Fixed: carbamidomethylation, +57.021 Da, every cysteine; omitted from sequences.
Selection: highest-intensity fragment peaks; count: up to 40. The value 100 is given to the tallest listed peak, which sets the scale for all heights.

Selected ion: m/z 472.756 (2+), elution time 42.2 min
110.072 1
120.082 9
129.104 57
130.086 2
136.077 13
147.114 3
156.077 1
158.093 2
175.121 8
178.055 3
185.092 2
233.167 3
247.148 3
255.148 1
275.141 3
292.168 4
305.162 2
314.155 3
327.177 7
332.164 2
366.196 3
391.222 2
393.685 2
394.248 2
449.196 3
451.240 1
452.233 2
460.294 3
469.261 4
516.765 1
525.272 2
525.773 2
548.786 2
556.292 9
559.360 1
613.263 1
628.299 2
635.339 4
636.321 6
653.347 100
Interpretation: YKPSFFR
P(correct): 99%
Mods: none | Formula: C47H65N11O10 | Calculated mass: 943.4916 Da | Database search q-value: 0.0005 | Measured neutral mass: 943.497 Da | Stretches of unproven order: none
Matched peaks: y1 = 175.12, y3 = 469.26, y4 = 556.29, y5 = 653.35, y5++ = 327.18, y6++ = 391.22, b2 = 292.17, y1-NH3 = 158.09, y2-NH3 = 305.16, y3-NH3 = 452.23, y5-H2O = 635.34, y5-NH3 = 636.32, b2-NH3 = 275.14, internal-PS = 185.09, internal-PSF-H2O = 314.16, internal-PSF = 332.16, immonium F = 120.08, immonium Y = 136.08

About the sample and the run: Proteolytic enzyme: trypsin. Fragmentation: HCD; instrument: Orbitrap Fusion Lumos.